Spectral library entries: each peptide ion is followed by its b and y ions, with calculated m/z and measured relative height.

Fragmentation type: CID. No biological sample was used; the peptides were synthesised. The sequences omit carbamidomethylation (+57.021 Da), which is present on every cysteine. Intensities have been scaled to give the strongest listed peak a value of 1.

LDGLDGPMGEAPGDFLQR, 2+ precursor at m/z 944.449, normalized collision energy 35
<286.140, 0.020> (b3);<303.178, 0.020> (y2);<399.224, 0.010> (b4)
<416.262, 0.036> (y3);<514.251, 0.104> (b5);<545.270, 0.004> (y10++)
<563.330, 0.125> (y4);<571.272, 0.029> (b6);<610.790, 0.003> (y11++)
<659.316, 0.037> (y12++);<668.325, 0.017> (b7);<678.357, 0.032> (y5)
<687.827, 0.053> (y13++);<735.378, 0.038> (y6);<745.341, 0.050> (y14++)
<799.365, 0.067> (b8);<801.883, 0.020> (y15++);<830.393, 0.159> (y16++)
<832.431, 1.000> (y7);<856.387, 0.040> (b9);<903.468, 0.454> (y8)
<985.430, 0.152> (b10);<1032.511, 0.090> (y9);<1056.467, 0.341> (b11)
<1089.532, 0.240> (y10);<1153.519, 0.013> (b12);<1210.541, 0.012> (b13)
<1220.573, 0.023> (y11);<1317.626, 0.108> (y12);<1325.568, 0.051> (b14)
<1374.647, 0.289> (y13);<1472.636, 0.029> (b15);<1489.674, 0.066> (y14)
<1585.720, 0.025> (b16);<1602.758, 0.001> (y15);<1659.780, 0.002> (y16)
<1713.779, 0.025> (b17)

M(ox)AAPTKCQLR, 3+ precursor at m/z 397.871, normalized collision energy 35
<144.605, 0.001> (y2++);<175.119, 0.015> (y1);<219.080, 0.224> (b2)
<288.650, 0.058> (y4++);<290.117, 0.119> (b3);<308.660, 0.006> (b6++)
<352.697, 0.046> (y5++);<387.170, 0.016> (b4);<388.675, 0.015> (b7++)
<403.221, 0.007> (y6++);<416.262, 0.014> (y3);<451.747, 1.000> (y7++)
<452.704, 0.102> (b8++);<487.266, 0.694> (y8++);<488.217, 0.099> (b5)
<509.246, 0.003> (b9++);<522.785, 0.232> (y9++);<576.292, 0.052> (y4)
<616.312, 0.008> (b6);<704.387, 0.004> (y5);<805.435, 0.001> (y6)
<902.488, 0.001> (y7);<904.402, 0.001> (b8)

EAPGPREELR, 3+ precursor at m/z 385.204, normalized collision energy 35
<175.119, 0.021> (y1);<201.087, 0.031> (b2);<209.126, 0.001> (y3++)
<273.648, 0.001> (y4++);<288.203, 0.031> (y2);<298.140, 0.002> (b3)
<304.661, 0.002> (b6++);<351.698, 0.017> (y5++);<355.161, 0.006> (b4)
<369.182, 0.001> (b7++);<400.225, 0.303> (y6++);<417.246, 0.023> (y3)
<428.735, 1.000> (y7++);<433.704, 0.007> (b8++);<477.262, 0.556> (y8++)
<490.246, 0.002> (b9++);<546.288, 0.018> (y4);<608.315, 0.001> (b6)
<737.358, 0.001> (b7)

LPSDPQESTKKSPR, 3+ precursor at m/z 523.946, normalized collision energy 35
<175.119, 0.004> (y1);<180.106, 0.001> (y3++);<211.144, 0.063> (b2)
<244.153, 0.005> (y4++);<272.172, 0.007> (y2);<298.176, 0.010> (b3)
<308.200, 0.006> (y5++);<359.204, 0.034> (y3);<402.240, 0.090> (y7++)
<413.203, 0.106> (b4);<466.762, 0.014> (y8++);<530.791, 0.005> (y9++)
<542.269, 0.002> (b10++);<579.317, 0.552> (y10++);<606.317, 0.016> (b11++)
<615.394, 0.010> (y5);<636.831, 0.167> (y11++);<638.314, 0.022> (b6)
<649.833, 0.004> (b12++);<680.347, 1.000> (y12++);<698.359, 0.004> (b13++)
<716.441, 0.006> (y6);<728.873, 0.613> (y13++);<767.357, 0.022> (b7)
<803.473, 0.007> (y7);<854.389, 0.002> (b8);<932.516, 0.005> (y8)
<955.437, 0.003> (b9);<1060.575, 0.001> (y9);<1083.532, 0.004> (b10)
<1157.627, 0.001> (y10)

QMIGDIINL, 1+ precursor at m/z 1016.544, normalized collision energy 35
<359.229, 0.030> (y3);<373.190, 0.058> (b3);<430.212, 0.023> (b4)
<472.313, 0.043> (y4);<545.239, 0.183> (b5);<587.340, 0.009> (y5)
<644.361, 0.148> (y6);<658.323, 0.789> (b6);<757.445, 0.536> (y7)
<771.407, 1.000> (b7);<885.450, 0.623> (b8);<888.486, 0.065> (y8)